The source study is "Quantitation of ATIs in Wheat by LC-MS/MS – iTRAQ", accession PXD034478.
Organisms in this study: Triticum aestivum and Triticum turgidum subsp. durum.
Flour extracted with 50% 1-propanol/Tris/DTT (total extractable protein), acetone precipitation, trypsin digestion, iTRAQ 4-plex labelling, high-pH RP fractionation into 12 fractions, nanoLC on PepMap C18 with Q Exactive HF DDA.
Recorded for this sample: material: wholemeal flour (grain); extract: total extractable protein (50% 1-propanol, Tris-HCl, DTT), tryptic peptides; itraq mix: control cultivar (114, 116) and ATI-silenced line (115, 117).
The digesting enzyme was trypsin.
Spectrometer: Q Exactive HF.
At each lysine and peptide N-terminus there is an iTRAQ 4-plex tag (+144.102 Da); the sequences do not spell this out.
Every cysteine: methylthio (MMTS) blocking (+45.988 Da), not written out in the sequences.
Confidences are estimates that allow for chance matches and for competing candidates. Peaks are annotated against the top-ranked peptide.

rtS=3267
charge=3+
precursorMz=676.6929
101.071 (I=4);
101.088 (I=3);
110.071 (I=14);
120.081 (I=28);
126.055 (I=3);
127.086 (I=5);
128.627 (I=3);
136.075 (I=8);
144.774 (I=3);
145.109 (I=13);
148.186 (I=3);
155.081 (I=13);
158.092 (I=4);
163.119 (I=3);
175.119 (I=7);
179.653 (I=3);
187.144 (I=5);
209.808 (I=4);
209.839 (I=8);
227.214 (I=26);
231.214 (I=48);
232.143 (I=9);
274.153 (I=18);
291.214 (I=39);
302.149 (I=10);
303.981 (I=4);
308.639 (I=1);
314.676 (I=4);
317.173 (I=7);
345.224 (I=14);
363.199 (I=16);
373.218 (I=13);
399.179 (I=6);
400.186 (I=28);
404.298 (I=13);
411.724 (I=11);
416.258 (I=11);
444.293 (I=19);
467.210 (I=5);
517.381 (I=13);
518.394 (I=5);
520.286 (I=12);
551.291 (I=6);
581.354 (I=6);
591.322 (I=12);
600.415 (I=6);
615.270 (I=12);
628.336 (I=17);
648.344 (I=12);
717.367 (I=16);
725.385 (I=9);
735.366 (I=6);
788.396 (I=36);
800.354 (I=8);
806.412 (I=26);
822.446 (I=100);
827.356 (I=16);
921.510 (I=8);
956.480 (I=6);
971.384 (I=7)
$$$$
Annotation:
y8: 822.45
b7-H2O: 788.40
immonium F: 120.08
b7: 806.41
b1: 274.15
y6: 628.34
b6-H2O: 717.37
y7++: 363.20
y3: 345.22
whole tag: 145.11
b2: 373.22
int(PG): 155.08
b3: 520.29
b5: 648.34
b4: 591.32
y4: 416.26
y8++: 411.72
int(PGF): 302.15
y7: 725.39
y9: 921.51
y1: 175.12
b6: 735.37
int(PG-CO): 127.09
y6++: 314.68
y1-NH3: 158.09
Call: EVFAGSAPGFVPPPDAVAR
Confidence in the match: confident
Close rivals: none close
PTMs: only the fixed ones
Molecular formula: C91[13C]3H142N23[15N]O26
Monoisotopic mass: 2027.0598 Da
Error: -1.4 ppm
Intensity explained: 54%
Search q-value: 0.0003
Measured neutral mass: 2027.057 Da
Residues whose order the peaks leave open: P8-F10, P14-D15, V17-A18